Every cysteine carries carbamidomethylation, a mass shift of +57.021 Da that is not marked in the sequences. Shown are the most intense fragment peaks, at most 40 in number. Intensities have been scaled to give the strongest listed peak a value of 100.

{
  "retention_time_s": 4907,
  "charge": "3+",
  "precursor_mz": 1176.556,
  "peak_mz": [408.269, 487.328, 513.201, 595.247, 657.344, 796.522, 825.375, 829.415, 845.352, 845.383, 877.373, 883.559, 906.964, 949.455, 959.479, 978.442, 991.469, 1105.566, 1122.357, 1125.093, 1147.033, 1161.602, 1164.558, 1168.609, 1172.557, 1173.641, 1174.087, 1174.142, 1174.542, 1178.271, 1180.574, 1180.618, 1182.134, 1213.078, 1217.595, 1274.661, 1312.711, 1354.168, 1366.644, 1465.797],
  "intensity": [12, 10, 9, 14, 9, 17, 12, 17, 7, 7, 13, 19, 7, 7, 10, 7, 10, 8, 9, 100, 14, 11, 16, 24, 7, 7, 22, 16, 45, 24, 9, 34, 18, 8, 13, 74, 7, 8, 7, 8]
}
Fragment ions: 513.201 is b6, 595.247 is b7-NH3, 825.375 is b9, 829.415 is y7, 949.455 is y18-NH3^2, 1174.542 is y23^2, 1180.574 is b12, 1217.595 is y11
Rank 1: N[+0.9840]GGPADVNVELLSSDGSEDPVASVLTSSDGSYLFK [0.40]

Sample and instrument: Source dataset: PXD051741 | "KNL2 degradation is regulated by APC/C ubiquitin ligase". The specimen is from Arabidopsis thaliana. Sample details: extract: IgG bead affinity purification, in-gel tryptic digest. The digestion used trypsin. Analysis was carried out on maXis.